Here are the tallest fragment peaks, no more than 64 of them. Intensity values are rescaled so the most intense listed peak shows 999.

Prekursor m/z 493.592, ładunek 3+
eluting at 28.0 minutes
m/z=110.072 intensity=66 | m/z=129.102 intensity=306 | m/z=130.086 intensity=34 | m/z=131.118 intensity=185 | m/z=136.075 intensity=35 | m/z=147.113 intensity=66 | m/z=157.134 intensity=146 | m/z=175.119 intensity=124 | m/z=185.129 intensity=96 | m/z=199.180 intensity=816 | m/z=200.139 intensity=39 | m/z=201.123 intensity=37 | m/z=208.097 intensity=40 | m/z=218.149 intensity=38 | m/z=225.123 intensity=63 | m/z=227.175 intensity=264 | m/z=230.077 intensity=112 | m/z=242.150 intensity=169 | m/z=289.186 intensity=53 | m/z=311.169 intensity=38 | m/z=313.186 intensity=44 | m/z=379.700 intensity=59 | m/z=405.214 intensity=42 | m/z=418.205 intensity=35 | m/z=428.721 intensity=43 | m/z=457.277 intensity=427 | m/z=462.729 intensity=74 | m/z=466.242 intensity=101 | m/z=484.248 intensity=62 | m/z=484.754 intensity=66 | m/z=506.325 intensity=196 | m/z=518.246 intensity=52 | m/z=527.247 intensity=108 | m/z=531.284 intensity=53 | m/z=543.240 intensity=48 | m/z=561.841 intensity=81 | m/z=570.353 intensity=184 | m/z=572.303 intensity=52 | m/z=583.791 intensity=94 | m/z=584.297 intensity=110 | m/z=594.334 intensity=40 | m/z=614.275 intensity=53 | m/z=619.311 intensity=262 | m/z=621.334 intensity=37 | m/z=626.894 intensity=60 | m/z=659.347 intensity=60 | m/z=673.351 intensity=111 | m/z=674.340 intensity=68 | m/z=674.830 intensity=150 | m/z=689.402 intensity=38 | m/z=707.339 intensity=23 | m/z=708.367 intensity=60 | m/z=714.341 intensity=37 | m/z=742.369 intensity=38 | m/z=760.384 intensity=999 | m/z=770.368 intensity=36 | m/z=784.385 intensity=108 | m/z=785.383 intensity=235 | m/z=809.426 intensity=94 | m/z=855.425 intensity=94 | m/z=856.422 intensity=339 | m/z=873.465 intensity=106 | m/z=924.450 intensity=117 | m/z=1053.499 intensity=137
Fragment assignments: {"175.12": "y1 +R", "466.24": "y3 +YQ", "594.33": "y4 +K", "809.43": "y6 +TN", "405.21": "y6^2+", "924.45": "y7 +D", "462.73": "y7^2+", "1053.50": "y8 +E", "527.25": "y8^2+", "583.79": "y9^2+ +L", "619.31": "y10^2+ +A", "242.15": "b2 +LQ", "313.19": "b3 +A", "518.25": "y8-18^2+", "674.34": "y11-18^2+", "674.83": "y11-17^2+", "225.12": "b2-17", "136.08": "imm(Y)", "584.30": "y9^2+ isotope"}
First choice: LQALEDTNKYQR
Chance of being right: 0.99
Chemical formula: C63H103N19O22 | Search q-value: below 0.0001 | Residues the ladder does not order: L1-Q2, T7-N8, Y10-Q11

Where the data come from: Organism(s): Nasonia vitripennis. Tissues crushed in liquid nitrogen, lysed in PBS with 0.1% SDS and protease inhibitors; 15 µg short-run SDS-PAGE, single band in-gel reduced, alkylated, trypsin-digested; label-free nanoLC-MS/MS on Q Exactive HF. The enzyme used for digestion was trypsin. Spectra from Q Exactive HF.